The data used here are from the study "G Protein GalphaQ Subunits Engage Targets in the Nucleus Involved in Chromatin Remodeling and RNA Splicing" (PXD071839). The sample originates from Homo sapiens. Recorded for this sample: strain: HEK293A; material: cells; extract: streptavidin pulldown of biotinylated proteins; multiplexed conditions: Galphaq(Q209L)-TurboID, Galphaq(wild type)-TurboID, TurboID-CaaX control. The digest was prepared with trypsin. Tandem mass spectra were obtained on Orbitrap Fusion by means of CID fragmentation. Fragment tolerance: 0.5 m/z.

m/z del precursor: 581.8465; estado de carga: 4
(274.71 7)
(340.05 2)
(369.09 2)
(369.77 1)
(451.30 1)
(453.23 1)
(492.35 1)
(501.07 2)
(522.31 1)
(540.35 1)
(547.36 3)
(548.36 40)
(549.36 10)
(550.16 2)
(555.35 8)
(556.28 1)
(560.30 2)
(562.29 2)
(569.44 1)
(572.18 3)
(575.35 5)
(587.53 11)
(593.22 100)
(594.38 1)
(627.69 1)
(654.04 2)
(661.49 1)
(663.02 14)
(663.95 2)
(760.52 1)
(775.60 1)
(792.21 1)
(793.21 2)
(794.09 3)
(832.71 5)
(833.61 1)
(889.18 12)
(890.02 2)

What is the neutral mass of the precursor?
(m/z − 1.00728) × 4 = 2323.357 Da.

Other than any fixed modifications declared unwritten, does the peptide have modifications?
Yes, it is modified: a TMTpro tag on the N-terminus, a TMTpro tag on K1 and a TMTpro tag on K14.

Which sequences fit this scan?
{"[TMTpro]-K[TMTpro]PASSSSAPQNIPK[TMTpro]": 0.99}

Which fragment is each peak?
274.71 (y2++), 501.07 (y6++), 548.36 (y2), 549.36 (y2 iso1), 654.04 (b8-H2O++), 663.02 (b8++), 832.71 (b11++), 889.18 (b12++)

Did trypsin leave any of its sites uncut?
None were missed.

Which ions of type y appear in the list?
y2 and y6.

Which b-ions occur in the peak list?
b8, b11 and b12.